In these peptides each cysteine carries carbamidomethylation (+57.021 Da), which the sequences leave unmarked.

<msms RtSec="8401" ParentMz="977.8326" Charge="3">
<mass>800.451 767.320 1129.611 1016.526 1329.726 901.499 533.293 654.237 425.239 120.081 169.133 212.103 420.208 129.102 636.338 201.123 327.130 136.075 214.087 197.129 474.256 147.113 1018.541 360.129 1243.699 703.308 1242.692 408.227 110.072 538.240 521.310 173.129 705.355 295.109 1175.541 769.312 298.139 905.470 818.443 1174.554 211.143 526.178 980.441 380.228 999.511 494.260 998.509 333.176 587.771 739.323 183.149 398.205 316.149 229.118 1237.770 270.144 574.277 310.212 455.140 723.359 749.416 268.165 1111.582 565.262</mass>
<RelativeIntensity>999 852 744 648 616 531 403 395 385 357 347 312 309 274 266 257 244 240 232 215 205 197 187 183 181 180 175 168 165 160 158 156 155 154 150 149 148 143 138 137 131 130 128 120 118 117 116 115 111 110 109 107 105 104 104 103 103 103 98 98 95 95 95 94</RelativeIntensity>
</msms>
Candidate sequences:
#1 FM[+15.9949]CAQLPNPVLDSISIIDTPGILSGEK (very strong, 99%)
Mods: oxidation on M2; Elemental formula: C129H211N31O42S2; Calculated monoisotopic mass: 2930.4769 Da; Matched intensity: 72%; Protein: EH domain-containing protein 1 (Ehd1, Q9WVK4); Taxon: Mus musculus; Precursor neutral mass: 2930.476 Da
Fragment ions:
- 120.08: immonium F
- 129.10: y1-H2O
- 147.11: y1
- 169.13: internal PV-CO
- 173.13: internal SI-CO
- 183.15: internal LP-CO
- 197.13: internal PV
- 201.12: internal SI
- 211.14: internal LP
- 212.10: internal PN
- 229.12: internal LD
- 268.17: internal PGI
- 295.11: b2
- 310.21: internal PVL
- 316.15: y3-NH3
- 333.18: y3
- 408.23: internal PNPV
- 420.21: y4
- 425.24: internal PVLD
- 455.14: b3
- 521.31: internal PNPVL
- 526.18: b4
- 533.29: y5
- 636.34: internal PNPVLD
- 654.24: b5
- 739.32: a6
- 767.32: b6
- 800.45: y8
- 901.50: y9
- 998.51: y10-H2O
- 999.51: y10-H2O M+1
- 1016.53: y10
- 1129.61: y11
- 1242.69: y12
- 1243.70: y12 M+1
- 1329.73: y13

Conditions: The sample analysed here came from Mus musculus. Experimental condition: genotype: wild type; material: heart; extract: integral membrane fraction (carbonate-extracted); time: adult. Cleavage enzyme: trypsin.